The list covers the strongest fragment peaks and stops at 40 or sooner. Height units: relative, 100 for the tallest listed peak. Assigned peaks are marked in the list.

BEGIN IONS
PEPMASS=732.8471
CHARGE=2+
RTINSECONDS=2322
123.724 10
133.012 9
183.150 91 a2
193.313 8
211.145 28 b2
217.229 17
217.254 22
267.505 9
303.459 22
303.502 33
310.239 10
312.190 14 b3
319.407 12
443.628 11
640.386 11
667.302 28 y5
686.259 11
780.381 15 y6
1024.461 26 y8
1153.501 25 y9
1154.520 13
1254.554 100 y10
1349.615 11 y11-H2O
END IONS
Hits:
  PITEEDINNYEK, strong
PTMs: none
Molecular formula: C63H97N15O25
Calculated mass: 1463.6780 Da
Precursor mass error: +1.1 ppm
Matched intensity: 63%
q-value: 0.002
Source protein: J domain-containing protein CG6693 (CG6693, Q9VGR7)
Residues: 107-118
Protein's organism: Drosophila melanogaster
Measured neutral mass: 1463.680 Da
Order not shown by the fragments: P1-I2, E5-D6, N8-K12

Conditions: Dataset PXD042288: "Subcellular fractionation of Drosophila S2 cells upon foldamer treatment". Taxon: Drosophila melanogaster. The sample: material: cultured cells; medium: Schneider's Drosophila medium; time: 48 h. Digestion protease: trypsin. These are HCD spectra acquired on Q Exactive HF.